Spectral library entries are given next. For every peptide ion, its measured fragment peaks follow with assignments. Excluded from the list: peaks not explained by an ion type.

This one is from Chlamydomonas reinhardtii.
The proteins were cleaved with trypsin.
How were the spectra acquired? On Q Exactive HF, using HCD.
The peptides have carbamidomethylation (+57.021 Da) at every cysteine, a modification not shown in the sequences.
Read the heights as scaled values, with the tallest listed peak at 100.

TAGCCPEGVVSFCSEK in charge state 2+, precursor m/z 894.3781
129.066 / 6 (int AG)
129.102 / 7 (y1-H2O+)
133.043 / 47 (C(cam) immonium)
145.097 / 23 (a2+)
147.112 / 8 (y1+)
173.092 / 33 (b2+)
218.060 / 20 (int GC)
230.113 / 18 (b3+)
284.125 / 6 (int PEG)
321.068 / 9 (int CC)
362.149 / 13 (a4+)
363.188 / 15 (y3+)
378.091 / 12 (int GCC)
383.193 / 18 (int PEGV)
387.131 / 11 (int CPE)
390.144 / 22 (b4+)
523.217 / 27 (y4+)
550.171 / 7 (b5+)
670.287 / 21 (y5+)
699.801 / 10 (y12++)
757.321 / 51 (y6+)
856.383 / 35 (y7+)
885.361 / 8 (parent-H2O++)
955.454 / 6 (y8+)
1012.477 / 31 (y9+)
1141.520 / 8 (y10+)
1220.553 / 7 (y11-H2O+)
1238.572 / 100 (y11+)
1398.594 / 11 (y12+)
Est. probability: 99%

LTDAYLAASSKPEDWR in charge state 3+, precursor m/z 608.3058
136.076 / 46 (Y immonium)
157.133 / 5 (int LA-CO)
159.091 / 16 (W immonium)
175.119 / 9 (y1+)
185.129 / 7 (int LA)
187.071 / 4 (int DA)
187.144 / 40 (a2+)
197.128 / 8 (b2-H2O+)
215.139 / 20 (b2+)
216.134 / 8 (int SK)
217.082 / 8 (int TD)
235.107 / 8 (int AY)
249.161 / 7 (int YL-CO)
277.155 / 8 (int YL)
288.118 / 14 (int TDA)
312.156 / 10 (b3-H2O+)
330.166 / 8 (b3+)
348.192 / 8 (int AYL)
350.134 / 20 (int DAY)
361.198 / 100 (y2+)
463.220 / 6 (int DAYL)
538.260 / 5 (y9++)
573.778 / 8 (y10++)
630.321 / 6 (y11++)
702.320 / 36 (y5+)
711.852 / 4 (y12++)
830.418 / 6 (y6+)
917.441 / 9 (y7+)
1004.477 / 20 (y8+)
1075.518 / 21 (y9+)
1146.554 / 22 (y10+)
1259.628 / 5 (y11+)
1260.630 / 5 (y11+ iso1)
Est. probability: 99%

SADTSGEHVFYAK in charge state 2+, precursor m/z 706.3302
110.072 / 17 (H immonium)
120.081 / 8 (F immonium)
129.102 / 38 (y1-H2O+)
130.086 / 34 (y1-NH3+)
131.082 / 100 (a2+)
136.076 / 17 (Y immonium)
147.113 / 51 (y1+)
159.076 / 76 (b2+)
200.139 / 9 (y2-H2O+)
218.150 / 46 (y2+)
274.103 / 45 (b3+)
375.150 / 12 (b4+)
381.214 / 23 (y3+)
519.258 / 8 (y9++)
519.757 / 9 (y9++ iso1)
528.283 / 28 (y4+)
764.405 / 8 (y6+)
785.304 / 9 (b8+)
950.474 / 11 (y8+)
1037.494 / 11 (y9+)
Est. probability: 99%

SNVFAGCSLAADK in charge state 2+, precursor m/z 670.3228
120.081 / 65 (F immonium)
129.102 / 74 (y1-H2O+)
130.087 / 22 (y1-NH3+)
147.113 / 34 (y1+)
202.082 / 100 (b2+)
276.133 / 14 (int FAG)
284.123 / 14 (b3-NH3+)
301.150 / 13 (b3+)
404.214 / 17 (y4+)
821.382 / 19 (y8+)
1039.487 / 21 (y10+)
Est. probability: 99%